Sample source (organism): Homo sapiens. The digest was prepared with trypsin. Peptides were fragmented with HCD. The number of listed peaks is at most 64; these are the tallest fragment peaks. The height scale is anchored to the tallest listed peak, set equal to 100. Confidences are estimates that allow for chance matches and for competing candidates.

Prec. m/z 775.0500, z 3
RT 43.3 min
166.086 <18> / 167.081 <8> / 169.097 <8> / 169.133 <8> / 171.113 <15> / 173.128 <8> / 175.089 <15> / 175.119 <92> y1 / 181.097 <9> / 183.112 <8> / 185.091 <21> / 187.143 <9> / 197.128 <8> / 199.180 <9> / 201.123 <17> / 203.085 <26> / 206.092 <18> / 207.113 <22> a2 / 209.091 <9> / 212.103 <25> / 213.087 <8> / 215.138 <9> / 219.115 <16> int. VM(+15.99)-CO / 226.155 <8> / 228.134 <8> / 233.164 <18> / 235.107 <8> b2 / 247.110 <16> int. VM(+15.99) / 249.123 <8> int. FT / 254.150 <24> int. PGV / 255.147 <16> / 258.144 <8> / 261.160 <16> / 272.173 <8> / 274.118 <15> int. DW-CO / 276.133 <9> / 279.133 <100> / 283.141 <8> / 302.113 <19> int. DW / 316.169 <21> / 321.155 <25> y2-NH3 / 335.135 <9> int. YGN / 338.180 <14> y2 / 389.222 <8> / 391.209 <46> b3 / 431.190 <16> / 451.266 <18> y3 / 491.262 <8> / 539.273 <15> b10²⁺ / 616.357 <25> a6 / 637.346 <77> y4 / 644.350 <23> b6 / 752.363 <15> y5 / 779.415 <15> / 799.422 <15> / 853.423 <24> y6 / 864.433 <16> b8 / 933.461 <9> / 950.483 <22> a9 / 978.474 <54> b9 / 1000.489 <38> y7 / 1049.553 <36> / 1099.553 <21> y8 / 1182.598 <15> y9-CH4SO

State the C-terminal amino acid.
Arginine, i.e. R.

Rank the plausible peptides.
1) AYRPGVYGNVM(+15.99)VFTDWIYR | almost certain

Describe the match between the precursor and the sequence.
The calculated value is m/z 775.0491, and the resulting error is +1.1 ppm.

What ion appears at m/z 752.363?
The peak at m/z 752.363 is y5: the last 5 residues (DWIYR), charge 1+.

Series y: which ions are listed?
y1, y2, y3, y4, y5, y6, y7 and y8.